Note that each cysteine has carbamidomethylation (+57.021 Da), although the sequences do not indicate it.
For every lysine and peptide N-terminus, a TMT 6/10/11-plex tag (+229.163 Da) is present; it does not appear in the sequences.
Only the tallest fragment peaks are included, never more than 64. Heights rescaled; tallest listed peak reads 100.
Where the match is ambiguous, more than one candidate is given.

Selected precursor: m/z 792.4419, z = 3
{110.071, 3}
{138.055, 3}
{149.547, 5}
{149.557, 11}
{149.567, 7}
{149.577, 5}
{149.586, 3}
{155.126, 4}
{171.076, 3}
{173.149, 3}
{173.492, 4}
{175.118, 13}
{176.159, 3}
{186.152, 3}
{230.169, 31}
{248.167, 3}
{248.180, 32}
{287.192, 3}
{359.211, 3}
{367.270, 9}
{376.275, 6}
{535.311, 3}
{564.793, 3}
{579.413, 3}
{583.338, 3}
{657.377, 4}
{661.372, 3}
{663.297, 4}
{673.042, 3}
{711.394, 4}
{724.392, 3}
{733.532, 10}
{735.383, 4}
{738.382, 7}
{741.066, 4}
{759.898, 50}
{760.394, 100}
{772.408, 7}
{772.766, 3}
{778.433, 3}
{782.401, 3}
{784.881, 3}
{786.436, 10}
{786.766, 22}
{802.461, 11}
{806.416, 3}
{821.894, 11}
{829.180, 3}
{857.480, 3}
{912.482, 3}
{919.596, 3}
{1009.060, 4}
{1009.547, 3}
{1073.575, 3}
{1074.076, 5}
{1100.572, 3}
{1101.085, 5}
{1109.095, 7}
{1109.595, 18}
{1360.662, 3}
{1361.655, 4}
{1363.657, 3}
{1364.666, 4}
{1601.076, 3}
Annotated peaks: {"376.275": "y1 +K", "733.532": "y2 +K", "367.270": "y2^2", "919.596": "y4 +AD", "802.461": "y10^2", "1009.060": "y14^2", "673.042": "y14^3", "359.211": "b1 +E", "657.377": "b4 +NAL", "772.408": "b5 +D", "564.793": "b8^2 +RAE", "821.894": "b13^2", "786.436": "p-H2O^3", "786.766": "p-NH3^3", "230.169": "whole tag"}
Assignment: ENALDRAEQAEADKK (confidence 50%); or ENAIDRAEQAEADKK (confidence 50%)
Leucine and isoleucine cannot be told apart here.
Precursor neutral mass: 2374.304 Da

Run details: Source species: Sus scrofa domesticus. The sample: strain: Large White; material: myocardial tissue. The protein sample was treated with trypsin for digestion. Instrument: Orbitrap Fusion; fragmentation: HCD.